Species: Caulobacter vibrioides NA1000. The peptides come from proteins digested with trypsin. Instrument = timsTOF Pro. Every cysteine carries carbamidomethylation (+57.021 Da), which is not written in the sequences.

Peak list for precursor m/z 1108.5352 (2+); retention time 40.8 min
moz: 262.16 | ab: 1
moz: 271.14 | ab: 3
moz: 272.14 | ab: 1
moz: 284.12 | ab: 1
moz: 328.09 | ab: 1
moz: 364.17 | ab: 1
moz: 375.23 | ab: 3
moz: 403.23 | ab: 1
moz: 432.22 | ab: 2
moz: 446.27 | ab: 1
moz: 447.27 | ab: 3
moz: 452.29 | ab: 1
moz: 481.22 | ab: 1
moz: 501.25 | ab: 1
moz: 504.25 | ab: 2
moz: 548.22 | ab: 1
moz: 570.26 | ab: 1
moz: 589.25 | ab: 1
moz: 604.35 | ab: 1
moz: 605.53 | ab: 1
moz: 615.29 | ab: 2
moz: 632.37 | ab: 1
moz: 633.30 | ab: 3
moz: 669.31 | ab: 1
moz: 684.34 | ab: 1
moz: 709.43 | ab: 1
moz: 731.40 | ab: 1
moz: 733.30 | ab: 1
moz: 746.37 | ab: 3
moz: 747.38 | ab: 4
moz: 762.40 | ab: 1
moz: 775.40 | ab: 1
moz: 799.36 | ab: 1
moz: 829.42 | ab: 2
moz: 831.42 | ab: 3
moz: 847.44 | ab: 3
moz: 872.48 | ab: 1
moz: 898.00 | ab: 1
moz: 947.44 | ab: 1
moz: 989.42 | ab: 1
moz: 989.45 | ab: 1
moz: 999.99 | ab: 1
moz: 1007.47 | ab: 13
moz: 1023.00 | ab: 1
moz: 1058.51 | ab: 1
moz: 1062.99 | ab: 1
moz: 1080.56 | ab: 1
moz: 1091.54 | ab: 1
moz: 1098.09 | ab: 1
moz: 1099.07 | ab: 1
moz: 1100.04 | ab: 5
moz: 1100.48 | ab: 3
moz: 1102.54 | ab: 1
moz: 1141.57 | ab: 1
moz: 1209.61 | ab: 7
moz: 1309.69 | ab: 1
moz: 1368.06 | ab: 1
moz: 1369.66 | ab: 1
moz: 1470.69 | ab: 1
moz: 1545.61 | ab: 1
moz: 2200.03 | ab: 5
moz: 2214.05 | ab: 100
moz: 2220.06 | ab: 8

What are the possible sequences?
NGVFSQLTCPTSYESVALSR
How sure: confident
Alternatives: none

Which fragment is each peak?
| m/z | ion |
|---|---|
| 1007.47 | b9 |
| 1209.61 | y11 |
| 1100.04 | p-NH3²⁺ |
| 633.30 | b6 |
| 271.14 | b3 |
| 375.23 | y3 |
| 847.44 | b8 |
| 746.37 | b7 |
| 615.29 | b6-H2O |
| 829.42 | b8-H2O |
| 1470.69 | y13 |
| 446.27 | y4 |
| 262.16 | y2 |
| 1023.00 | y18²⁺ |
| 632.37 | y6 |
| 1369.66 | y12 |
| 989.45 | b9-H2O |

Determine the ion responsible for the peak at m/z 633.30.
The ion observed at m/z 633.30 is b6. It represents the first 6 residues (NGVFSQ), charge 1+.